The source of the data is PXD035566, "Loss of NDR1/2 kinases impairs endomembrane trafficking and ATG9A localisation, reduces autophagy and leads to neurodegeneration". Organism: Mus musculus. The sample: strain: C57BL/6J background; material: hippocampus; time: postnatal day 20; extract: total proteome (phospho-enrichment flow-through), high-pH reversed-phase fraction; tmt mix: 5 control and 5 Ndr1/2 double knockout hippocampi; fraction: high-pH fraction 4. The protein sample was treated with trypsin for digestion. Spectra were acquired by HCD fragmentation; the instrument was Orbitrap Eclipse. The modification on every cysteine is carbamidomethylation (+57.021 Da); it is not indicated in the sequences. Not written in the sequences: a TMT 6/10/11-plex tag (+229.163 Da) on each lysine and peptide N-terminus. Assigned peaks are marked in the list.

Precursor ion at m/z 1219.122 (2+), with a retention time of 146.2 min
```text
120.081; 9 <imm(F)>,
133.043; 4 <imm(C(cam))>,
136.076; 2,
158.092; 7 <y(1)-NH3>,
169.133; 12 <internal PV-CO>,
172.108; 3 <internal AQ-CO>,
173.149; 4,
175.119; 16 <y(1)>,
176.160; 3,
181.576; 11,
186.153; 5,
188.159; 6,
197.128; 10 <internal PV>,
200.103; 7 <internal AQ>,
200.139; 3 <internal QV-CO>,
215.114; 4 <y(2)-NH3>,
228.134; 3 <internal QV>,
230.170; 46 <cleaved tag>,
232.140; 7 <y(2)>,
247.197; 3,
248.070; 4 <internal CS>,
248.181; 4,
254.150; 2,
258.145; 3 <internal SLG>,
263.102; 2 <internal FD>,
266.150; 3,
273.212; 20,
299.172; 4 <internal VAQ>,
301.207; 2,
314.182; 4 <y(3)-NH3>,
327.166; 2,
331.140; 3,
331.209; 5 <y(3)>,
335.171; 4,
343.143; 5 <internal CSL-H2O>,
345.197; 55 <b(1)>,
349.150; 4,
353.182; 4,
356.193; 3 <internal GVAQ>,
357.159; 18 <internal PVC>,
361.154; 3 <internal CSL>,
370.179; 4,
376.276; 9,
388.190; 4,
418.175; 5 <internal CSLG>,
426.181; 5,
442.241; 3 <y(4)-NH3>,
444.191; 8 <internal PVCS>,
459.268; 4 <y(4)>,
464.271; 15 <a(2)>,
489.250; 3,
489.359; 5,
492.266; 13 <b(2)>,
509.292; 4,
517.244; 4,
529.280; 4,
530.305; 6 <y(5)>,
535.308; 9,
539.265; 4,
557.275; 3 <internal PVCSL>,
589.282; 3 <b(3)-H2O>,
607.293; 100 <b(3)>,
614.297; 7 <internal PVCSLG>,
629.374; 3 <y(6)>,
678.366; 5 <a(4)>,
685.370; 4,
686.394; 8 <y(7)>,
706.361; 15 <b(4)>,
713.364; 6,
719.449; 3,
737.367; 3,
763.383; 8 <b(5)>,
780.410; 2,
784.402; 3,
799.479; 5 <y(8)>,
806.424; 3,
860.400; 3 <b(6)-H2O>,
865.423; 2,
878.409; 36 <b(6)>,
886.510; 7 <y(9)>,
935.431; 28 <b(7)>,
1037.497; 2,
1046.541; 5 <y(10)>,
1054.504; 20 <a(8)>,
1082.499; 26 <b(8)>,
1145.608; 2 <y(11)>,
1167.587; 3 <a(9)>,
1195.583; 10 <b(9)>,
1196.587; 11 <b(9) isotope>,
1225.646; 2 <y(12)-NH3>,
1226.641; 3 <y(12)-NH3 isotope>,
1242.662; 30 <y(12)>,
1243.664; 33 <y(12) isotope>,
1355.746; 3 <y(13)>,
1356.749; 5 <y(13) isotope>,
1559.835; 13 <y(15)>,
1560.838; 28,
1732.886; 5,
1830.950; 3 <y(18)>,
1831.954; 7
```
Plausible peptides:
#1 DFDVGDGFIPVCSLGVAQVGR, 99%
Modifications: only the fixed ones | Share of listed intensity explained: 77% | From protein: Ryanodine receptor 2 (Ryr2, E9Q401) | Residues: 1194-1214 | Species: Mus musculus | Observed mass: 2436.229 Da